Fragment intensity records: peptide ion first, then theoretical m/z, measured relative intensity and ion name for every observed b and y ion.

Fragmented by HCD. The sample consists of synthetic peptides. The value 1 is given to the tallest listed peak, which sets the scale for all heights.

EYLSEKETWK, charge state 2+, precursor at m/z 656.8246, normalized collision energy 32
MZ:147.113 | int:0.33 | label:y1
MZ:293.113 | int:0.71 | label:b2
MZ:333.192 | int:0.18 | label:y2
MZ:346.192 | int:0.02 | label:y5 2+
MZ:406.197 | int:0.06 | label:b3
MZ:410.714 | int:0.01 | label:y6 2+
MZ:434.240 | int:0.23 | label:y3
MZ:454.230 | int:0.26 | label:y7 2+
MZ:493.229 | int:0.02 | label:b4
MZ:510.772 | int:0.45 | label:y8 2+
MZ:563.282 | int:0.20 | label:y4
MZ:592.303 | int:0.20 | label:y9 2+
MZ:622.272 | int:0.01 | label:b5
MZ:691.377 | int:0.29 | label:y5
MZ:750.367 | int:0.02 | label:b6
MZ:820.420 | int:0.24 | label:y6
MZ:879.409 | int:0.05 | label:b7
MZ:907.452 | int:1.00 | label:y7
MZ:980.457 | int:0.06 | label:b8
MZ:1020.536 | int:0.50 | label:y8
MZ:1166.536 | int:0.02 | label:b9
MZ:1183.599 | int:0.02 | label:y9

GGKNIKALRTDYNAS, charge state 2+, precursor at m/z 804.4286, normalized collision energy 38
MZ:106.050 | int:0.03 | label:y1
MZ:115.050 | int:0.05 | label:b2
MZ:177.087 | int:0.06 | label:y2
MZ:243.145 | int:0.57 | label:b3
MZ:357.188 | int:1.00 | label:b4
MZ:470.272 | int:0.31 | label:b5
MZ:577.836 | int:0.18 | label:b11 2+
MZ:598.367 | int:0.03 | label:b6
MZ:659.367 | int:0.12 | label:b12 2+
MZ:669.404 | int:0.07 | label:b7
MZ:716.389 | int:0.09 | label:b13 2+
MZ:751.907 | int:0.04 | label:b14 2+
MZ:782.488 | int:0.03 | label:b8
MZ:826.369 | int:0.12 | label:y7
MZ:939.453 | int:0.20 | label:y8
MZ:1010.490 | int:0.66 | label:y9
MZ:1138.585 | int:0.76 | label:y10
MZ:1154.664 | int:0.10 | label:b11
MZ:1251.669 | int:0.27 | label:y11
MZ:1365.712 | int:0.21 | label:y12

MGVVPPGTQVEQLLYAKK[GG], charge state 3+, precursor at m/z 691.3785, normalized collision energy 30
MZ:189.069 | int:0.18 | label:b2
MZ:261.156 | int:0.06 | label:y1
MZ:288.138 | int:0.44 | label:b3
MZ:387.206 | int:0.10 | label:b4
MZ:389.251 | int:0.10 | label:y2
MZ:460.288 | int:0.11 | label:y3
MZ:484.259 | int:0.02 | label:b5
MZ:581.312 | int:0.01 | label:b6
MZ:623.351 | int:0.19 | label:y4
MZ:736.435 | int:0.11 | label:y5
MZ:794.938 | int:0.08 | label:y13 2+
MZ:843.465 | int:1.00 | label:y14 2+
MZ:849.519 | int:0.06 | label:y6
MZ:867.439 | int:0.03 | label:b9
MZ:892.999 | int:0.03 | label:y15 2+
MZ:966.508 | int:0.02 | label:b10
MZ:977.578 | int:0.02 | label:y7
MZ:1095.550 | int:0.01 | label:b11
MZ:1106.620 | int:0.02 | label:y8
MZ:1205.689 | int:0.01 | label:y9
MZ:1223.609 | int:0.02 | label:b12

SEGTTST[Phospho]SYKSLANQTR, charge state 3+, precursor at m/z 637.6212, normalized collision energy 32
MZ:175.119 | int:0.11 | label:y1
MZ:217.082 | int:1.00 | label:b2
MZ:274.103 | int:0.16 | label:b3
MZ:404.225 | int:0.07 | label:y3
MZ:459.262 | int:0.11 | label:y8 2+
MZ:518.268 | int:0.34 | label:y4
MZ:584.309 | int:0.15 | label:y10 2+
MZ:589.305 | int:0.60 | label:y5
MZ:702.389 | int:0.23 | label:y6
MZ:768.856 | int:0.35 | label:y13 2+
MZ:789.421 | int:0.87 | label:y7
MZ:819.380 | int:0.15 | label:y14 2+
MZ:847.891 | int:0.90 | label:y15 2+
MZ:917.516 | int:0.35 | label:y8
MZ:1080.580 | int:0.12 | label:y9
MZ:1167.612 | int:0.20 | label:y10

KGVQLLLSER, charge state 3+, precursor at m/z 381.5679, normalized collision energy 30
MZ:175.119 | int:0.26 | label:y1
MZ:186.124 | int:0.01 | label:b2
MZ:207.129 | int:0.02 | label:b4 2+
MZ:252.642 | int:0.02 | label:y4 2+
MZ:285.192 | int:0.05 | label:b3
MZ:304.162 | int:0.06 | label:y2
MZ:391.194 | int:0.58 | label:y3
MZ:413.251 | int:0.19 | label:b4
MZ:504.278 | int:1.00 | label:y4
MZ:526.335 | int:0.47 | label:b5
MZ:617.362 | int:0.17 | label:y5
MZ:639.419 | int:0.11 | label:b6
MZ:730.446 | int:0.02 | label:y6